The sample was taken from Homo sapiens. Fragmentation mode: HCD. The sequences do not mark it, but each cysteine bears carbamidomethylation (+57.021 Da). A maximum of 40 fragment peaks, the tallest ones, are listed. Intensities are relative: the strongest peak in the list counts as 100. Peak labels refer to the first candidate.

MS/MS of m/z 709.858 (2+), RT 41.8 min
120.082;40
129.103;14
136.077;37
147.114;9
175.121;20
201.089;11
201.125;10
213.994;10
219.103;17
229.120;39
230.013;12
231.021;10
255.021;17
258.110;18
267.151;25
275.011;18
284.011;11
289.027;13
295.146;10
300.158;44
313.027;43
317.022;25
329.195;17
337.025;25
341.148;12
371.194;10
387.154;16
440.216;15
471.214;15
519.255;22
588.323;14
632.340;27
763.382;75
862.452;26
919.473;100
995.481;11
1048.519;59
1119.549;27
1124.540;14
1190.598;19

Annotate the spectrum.
175.121 = y1+ +R, 519.255 = y4+ +NTE, 632.340 = y5+ +L, 763.382 = y6+ +M, 862.452 = y7+ +V, 919.473 = y8+ +G, 1048.519 = y9+ +E, 1119.549 = y10+ +A, 1190.598 = y11+ +A, 229.120 = b2+ +ID, 300.158 = b3+ +A, 371.194 = b4+ +A, 201.125 = a2+, 201.089 = internal AE, 258.110 = internal DAA, 387.154 = internal DAAE

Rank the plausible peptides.
IDAAEGVMLNTER, confident

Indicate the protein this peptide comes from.
116 kDa U5 small nuclear ribonucleoprotein component (EFTUD2, Q15029), residues 229 to 241.

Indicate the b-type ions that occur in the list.
b2, b3 and b4.

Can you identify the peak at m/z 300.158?
Ion: b3+. m/z: 300.158. Corresponds to the first 3 residues (IDA), charge 1+.